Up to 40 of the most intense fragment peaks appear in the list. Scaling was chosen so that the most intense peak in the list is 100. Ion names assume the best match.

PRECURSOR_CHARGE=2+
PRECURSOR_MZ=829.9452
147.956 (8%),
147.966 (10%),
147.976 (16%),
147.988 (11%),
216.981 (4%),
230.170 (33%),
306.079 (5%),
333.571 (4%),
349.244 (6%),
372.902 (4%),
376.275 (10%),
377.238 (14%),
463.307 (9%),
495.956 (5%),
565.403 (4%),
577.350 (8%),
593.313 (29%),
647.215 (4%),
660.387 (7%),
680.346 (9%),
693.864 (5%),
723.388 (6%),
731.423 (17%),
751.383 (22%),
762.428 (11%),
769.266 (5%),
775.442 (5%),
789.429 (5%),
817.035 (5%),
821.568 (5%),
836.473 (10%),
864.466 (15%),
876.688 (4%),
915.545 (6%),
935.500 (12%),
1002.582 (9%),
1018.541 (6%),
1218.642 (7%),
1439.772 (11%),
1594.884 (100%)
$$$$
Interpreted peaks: 230.170 -> tag ion, 349.244 -> a1+, 376.275 -> y1+, 377.238 -> b1+, 463.307 -> y2+, 577.350 -> y3+, 593.313 -> b3+, 660.387 -> y4-CH4SO+, 680.346 -> b4+, 723.388 -> a5+, 731.423 -> y5-CH4SO+, 751.383 -> b5+, 836.473 -> a6+, 864.466 -> b6+, 915.545 -> y7-CH4SO+, 935.500 -> b7+, 1002.582 -> y8-CH4SO+, 1018.541 -> b8-CH4SO+
Call: [+229.1629]-FTDSAIAM[+15.9949]NSK[+229.1629], 99%
PTMs: a TMT 6/10/11-plex tag on the N-terminus, oxidation on M8 and a TMT 6/10/11-plex tag on K11
Monoisotopic mass: 1657.8751 Da
Mass error: +0.4 ppm
Explained intensity: 49%
Protein's organism: Canis lupus
Neutral mass: 1657.876 Da

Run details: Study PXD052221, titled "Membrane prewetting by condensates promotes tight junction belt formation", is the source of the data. The specimen is from Canis lupus familiaris. The sample: strain: MDCK-II. Digestion enzyme: trypsin. These spectra were measured on Orbitrap Fusion Lumos.